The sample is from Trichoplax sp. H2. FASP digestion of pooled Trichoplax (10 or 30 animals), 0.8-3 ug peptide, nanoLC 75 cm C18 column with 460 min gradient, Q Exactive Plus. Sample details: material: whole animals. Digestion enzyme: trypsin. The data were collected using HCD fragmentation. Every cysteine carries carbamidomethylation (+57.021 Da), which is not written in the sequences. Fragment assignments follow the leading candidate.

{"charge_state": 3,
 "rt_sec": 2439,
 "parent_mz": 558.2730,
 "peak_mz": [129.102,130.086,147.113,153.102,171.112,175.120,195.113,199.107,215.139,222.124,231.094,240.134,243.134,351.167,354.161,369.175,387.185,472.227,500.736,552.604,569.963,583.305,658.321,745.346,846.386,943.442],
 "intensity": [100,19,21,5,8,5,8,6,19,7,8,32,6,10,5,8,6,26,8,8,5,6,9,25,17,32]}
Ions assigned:
129.102: y1-18
943.442: y9
240.134: b2-18
472.227: y9(2+)
745.346: y7
147.113: y1
130.086: y1-17
215.139: int. EL-28
846.386: y8
658.321: y6
171.112: int. TP-28
552.604: parent-17(3+)
369.175: b3-18
243.134: int. EL
199.107: int. TP
387.185: b3
Best match: EKELETPTSTHDSAK
Posterior probability: 0.90
Also possible: n/a
Molecular formula: C69H113N19O29
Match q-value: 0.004
Protein: Enhancer of mRNA-decapping protein 4 WD40 repeat region domain-containing protein (TRIADDRAFT_59925, B3S6T8)
Observed mass: 1671.797 Da
Order not fixed by the main ion series: E1-E3, L4-T6, T10-A14